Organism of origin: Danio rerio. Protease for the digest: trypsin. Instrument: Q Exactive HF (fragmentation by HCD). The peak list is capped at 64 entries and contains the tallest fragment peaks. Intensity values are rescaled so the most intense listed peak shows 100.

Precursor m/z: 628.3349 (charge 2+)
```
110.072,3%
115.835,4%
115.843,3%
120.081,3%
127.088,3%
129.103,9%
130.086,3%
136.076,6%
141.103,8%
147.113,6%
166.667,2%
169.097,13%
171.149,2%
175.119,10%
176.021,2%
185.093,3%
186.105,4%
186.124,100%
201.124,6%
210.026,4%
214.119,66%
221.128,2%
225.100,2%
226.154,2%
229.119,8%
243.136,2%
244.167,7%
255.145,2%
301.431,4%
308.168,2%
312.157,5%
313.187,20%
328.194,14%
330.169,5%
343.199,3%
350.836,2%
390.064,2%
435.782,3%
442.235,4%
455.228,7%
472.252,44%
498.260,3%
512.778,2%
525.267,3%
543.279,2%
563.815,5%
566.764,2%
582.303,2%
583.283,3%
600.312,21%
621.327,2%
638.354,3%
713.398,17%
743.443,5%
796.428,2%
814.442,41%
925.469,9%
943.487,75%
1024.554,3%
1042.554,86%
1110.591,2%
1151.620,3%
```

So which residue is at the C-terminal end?
Arginine, R.

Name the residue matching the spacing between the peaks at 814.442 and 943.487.
Gap of 129.045 observed, consistent with residue mass 129.043 for glutamate (E).

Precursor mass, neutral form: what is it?
1254.655 Da, where the mass equals 2 times (m/z − 1.00728).

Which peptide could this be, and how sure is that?
1. NVVETLQPAER - 99%

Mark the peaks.
186.124 is a2 | 1042.554 is y9 | 943.487 is y8 | 214.119 is b2 | 472.252 is y4 | 814.442 is y7 | 600.312 is y5 | 313.187 is b3 | 713.398 is y6 | 169.097 is int(PA) | 175.119 is y1 | 925.469 is y8-H2O | 141.103 is int(PA-CO) | 229.119 is int(VE) | 455.228 is y4-NH3 | 201.124 is int(VE-CO) | 330.169 is int(VET) | 312.157 is int(VET-H2O) | 442.235 is b4 | 525.267 is b5-H2O | 583.283 is y5-NH3 | 638.354 is b6-H2O | 343.199 is int(TLQ) | 543.279 is b5 | 582.303 is y5-H2O | 512.778 is y9-H2O++ | 796.428 is y7-H2O

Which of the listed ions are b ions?
b2, b3, b4 and b5.

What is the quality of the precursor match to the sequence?
Calculation gives m/z 628.3357, hence an error of -1.2 ppm.

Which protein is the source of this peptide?
Very-long-chain 3-oxoacyl-CoA reductase-A (hsd17b12a, Q6P3L6), residues 5 to 15.

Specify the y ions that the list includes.
y1, y4, y5, y6, y7, y8 and y9.